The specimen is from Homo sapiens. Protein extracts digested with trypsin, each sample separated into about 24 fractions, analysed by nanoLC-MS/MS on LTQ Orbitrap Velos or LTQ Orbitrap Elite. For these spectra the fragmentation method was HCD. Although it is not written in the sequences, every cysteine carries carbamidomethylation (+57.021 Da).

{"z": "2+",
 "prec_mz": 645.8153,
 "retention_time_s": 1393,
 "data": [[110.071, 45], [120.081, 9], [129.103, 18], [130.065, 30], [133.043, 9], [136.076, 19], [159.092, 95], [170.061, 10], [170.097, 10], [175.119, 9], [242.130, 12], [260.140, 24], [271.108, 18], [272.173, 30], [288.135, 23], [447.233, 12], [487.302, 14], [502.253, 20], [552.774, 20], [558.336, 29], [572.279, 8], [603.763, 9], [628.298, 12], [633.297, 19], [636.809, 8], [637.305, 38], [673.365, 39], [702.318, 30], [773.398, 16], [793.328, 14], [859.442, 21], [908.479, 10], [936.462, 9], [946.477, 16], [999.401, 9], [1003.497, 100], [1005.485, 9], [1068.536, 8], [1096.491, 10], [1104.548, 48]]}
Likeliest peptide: WTGSWDASKPR - 99%
Monoisotopic mass: 1289.6153 Da; Mass error: +0.6 ppm; Intensity explained: 60%; Source protein: Thyroglobulin (TG, P01266); Protein positions: 2251-2261
Annotated peaks:
159.092  W immonium
175.119  y1
260.140  a2
272.173  y2
288.135  b2
487.302  y4
502.253  y9++
552.774  y10++
558.336  y5
636.809  precursor-H2O++
637.305  precursor-NH3++
673.365  y6
859.442  y7
946.477  y8
1003.497  y9
1104.548  y10